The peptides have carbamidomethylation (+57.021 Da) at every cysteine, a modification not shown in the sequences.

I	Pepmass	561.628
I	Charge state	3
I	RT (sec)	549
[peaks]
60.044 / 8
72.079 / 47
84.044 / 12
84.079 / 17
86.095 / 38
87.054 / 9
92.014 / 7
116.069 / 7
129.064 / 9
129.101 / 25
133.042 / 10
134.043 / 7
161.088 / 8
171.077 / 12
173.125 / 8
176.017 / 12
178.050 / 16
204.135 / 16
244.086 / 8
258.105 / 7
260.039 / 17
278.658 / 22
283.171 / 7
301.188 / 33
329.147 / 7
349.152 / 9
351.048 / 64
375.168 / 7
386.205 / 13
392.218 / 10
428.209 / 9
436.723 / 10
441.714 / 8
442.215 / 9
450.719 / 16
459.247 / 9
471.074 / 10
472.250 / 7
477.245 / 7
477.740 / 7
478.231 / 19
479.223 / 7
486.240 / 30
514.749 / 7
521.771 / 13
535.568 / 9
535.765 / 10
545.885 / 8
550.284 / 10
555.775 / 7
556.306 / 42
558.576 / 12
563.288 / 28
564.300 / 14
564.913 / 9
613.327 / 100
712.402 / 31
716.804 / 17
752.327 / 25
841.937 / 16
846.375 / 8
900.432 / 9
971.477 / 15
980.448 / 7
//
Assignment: ASKNELGAEAVGPASPGK (0.90)
Chemical formula: C71H119N21O26 | Calculated monoisotopic mass: 1681.8635 Da | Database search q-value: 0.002 | Neutral mass: 1681.862 Da
Fragment matches:
y2 +GK	204.135
y3 +P	301.188
y6 +PAS	556.306
y6 2+	278.658
y7 +G	613.327
y8 +V	712.402
y9 2+ +A	392.218
b8 2+	386.205
b9 +E	900.432
b9 2+	450.719
b10 +A	971.477
b10 2+	486.240
y1-H2O	129.101
b9-H2O 2+	441.714
b9-NH3 2+	442.215
b10-H2O 2+	477.245
b12-NH3 2+	555.775
parent 2+	841.937
int. GA	129.064
int. GAE	258.105
int. GAEA	329.147
imm S	60.044
imm V	72.079
imm E-H2O	84.044
imm K-NH3	84.079
imm L/I	86.095
imm N	87.054

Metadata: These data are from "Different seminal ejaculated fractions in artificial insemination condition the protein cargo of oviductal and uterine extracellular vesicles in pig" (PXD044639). Species: Sus scrofa domesticus. Conditions of this sample: strain: Large White x Landrace crossbred sows; time: day 6 after onset of estrus or insemination; method: Agilent 6550 Q-TOF, reversed-phase C18, positive ESI, auto MS/MS. Protease for the digest: trypsin. Peptide fragmentation: CID.